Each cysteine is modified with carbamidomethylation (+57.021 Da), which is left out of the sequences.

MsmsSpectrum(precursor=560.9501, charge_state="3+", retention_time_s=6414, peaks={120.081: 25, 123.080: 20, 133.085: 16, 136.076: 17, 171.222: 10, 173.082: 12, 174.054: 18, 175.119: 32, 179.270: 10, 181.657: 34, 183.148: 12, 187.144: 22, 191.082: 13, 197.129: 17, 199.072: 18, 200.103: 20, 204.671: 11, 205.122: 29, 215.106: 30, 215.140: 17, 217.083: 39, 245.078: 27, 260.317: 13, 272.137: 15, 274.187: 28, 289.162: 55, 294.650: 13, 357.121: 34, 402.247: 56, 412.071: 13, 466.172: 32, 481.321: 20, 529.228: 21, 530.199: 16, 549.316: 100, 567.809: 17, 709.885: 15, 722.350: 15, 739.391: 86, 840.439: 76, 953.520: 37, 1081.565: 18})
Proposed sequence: DEQGVAQLTW[Trp->Kynurenin]FLGGR
Match confidence: 0.90
PTMs: oxidation to kynurenine on W10 | Chemical formula: C74H113N21O24 | Precursor error: +1.0 ppm | Intensity explained: 60% | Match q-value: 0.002 | Organism: Mycobacterium tuberculosis | Precursor neutral mass: 1679.828 Da
Peak identities: 120.081 [imm F]; 175.119 [y1+]; 187.144 [internal-LT-CO]; 197.129 [internal-LT-H2O]; 200.103 [internal-AQ]; 215.140 [internal-LT]; 217.083 [a2+]; 245.078 [b2+]; 272.137 [y3-NH3+]; 289.162 [y3+]; 402.247 [y4+]; 529.228 [b5+]; 549.316 [y5+]; 567.809 [y10-H2O++]; 709.885 [y13-H2O++]; 739.391 [y6+]; 840.439 [y7+]; 953.520 [y8+]

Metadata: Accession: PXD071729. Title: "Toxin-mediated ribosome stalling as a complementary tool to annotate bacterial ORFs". The sample under study is from Mycobacterium tuberculosis H37Rv. Proteins were proteolysed with trypsin. Spectrometer: Orbitrap Eclipse.